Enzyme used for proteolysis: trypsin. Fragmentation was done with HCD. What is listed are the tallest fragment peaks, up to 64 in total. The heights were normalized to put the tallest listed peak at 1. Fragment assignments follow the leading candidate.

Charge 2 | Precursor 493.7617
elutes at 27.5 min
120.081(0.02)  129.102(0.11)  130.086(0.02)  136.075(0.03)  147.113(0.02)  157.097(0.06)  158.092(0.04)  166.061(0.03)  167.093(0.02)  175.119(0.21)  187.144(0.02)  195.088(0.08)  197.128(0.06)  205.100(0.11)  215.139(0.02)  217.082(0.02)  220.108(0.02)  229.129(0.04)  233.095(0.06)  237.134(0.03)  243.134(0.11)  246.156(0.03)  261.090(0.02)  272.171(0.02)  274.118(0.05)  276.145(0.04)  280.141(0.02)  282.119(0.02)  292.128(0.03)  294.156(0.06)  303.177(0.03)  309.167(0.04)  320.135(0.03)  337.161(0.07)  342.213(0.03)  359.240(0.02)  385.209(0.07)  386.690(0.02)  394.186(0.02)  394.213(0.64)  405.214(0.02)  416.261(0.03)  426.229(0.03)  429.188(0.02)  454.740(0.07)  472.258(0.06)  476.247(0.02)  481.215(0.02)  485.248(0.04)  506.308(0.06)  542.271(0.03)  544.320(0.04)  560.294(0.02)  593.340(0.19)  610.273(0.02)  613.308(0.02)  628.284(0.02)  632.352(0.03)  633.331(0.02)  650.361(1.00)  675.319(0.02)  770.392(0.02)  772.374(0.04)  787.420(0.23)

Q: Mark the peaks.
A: {"120.08": "imm. F", "158.09": "y1-NH3", "167.09": "internal HG-CO", "175.12": "y1", "195.09": "internal HG", "229.13": "y2-NH3", "237.13": "internal VH", "246.16": "y2", "274.12": "internal GSF-H2O", "282.12": "internal HGS", "292.13": "internal GSF", "294.16": "internal VHG", "309.17": "a3", "337.16": "b3", "342.21": "y3-NH3", "359.24": "y3", "385.21": "y7-H2O^2+", "394.19": "b4", "394.21": "y7^2+", "405.21": "internal GSFL", "429.19": "internal HGSF", "481.22": "b5", "485.25": "prec-NH3^2+", "506.31": "y4", "593.34": "y5", "610.27": "b6-H2O", "628.28": "b6", "632.35": "y6-H2O", "633.33": "y6-NH3", "650.36": "y6", "770.39": "y7-NH3", "787.42": "y7"}

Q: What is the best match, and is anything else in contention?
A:
* [Carbamyl]-GVHGSFLAR: secure

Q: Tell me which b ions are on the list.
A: b3, b4, b5 and b6.

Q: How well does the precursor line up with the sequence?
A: The computed m/z is 493.7620; the error is therefore -0.5 ppm.

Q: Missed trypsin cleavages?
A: No.

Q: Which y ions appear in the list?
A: y1, y2, y3, y4, y5, y6 and y7.